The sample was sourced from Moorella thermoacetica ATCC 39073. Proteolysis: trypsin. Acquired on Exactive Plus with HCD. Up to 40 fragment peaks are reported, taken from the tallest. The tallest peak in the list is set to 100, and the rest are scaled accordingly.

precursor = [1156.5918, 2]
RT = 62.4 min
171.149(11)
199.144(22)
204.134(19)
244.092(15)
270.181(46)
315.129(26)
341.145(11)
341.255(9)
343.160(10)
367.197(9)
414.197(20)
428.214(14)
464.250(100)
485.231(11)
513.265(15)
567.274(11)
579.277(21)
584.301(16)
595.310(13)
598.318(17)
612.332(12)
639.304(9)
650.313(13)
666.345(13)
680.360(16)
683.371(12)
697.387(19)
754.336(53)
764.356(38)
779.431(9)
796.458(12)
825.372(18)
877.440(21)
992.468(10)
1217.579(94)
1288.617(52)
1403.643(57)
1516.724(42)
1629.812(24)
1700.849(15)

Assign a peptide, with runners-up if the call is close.
VVAVNEALLDAPQDINADPYGK
Estimated probability: 0.99

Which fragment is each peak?
464.250 is y4, 1217.579 is y11, 1403.643 is y13, 1288.617 is y12, 270.181 is b3, 1516.724 is y14, 764.356 is y7, 315.129 is internal-NEA, 1629.812 is y15, 199.144 is b2, 579.277 is y5, 877.440 is y8, 414.197 is internal-AVNE, 204.134 is y2, 1700.849 is y16, 244.092 is internal-NE, 428.214 is internal-NEAL, 595.310 is b6-NH3, 650.313 is y6, 666.345 is b7-NH3, 683.371 is b7, 612.332 is b6, 796.458 is b8, 171.149 is a2, 341.145 is internal-PQD, 992.468 is y9, 343.160 is internal-VNE, 779.431 is b8-NH3, 367.197 is y3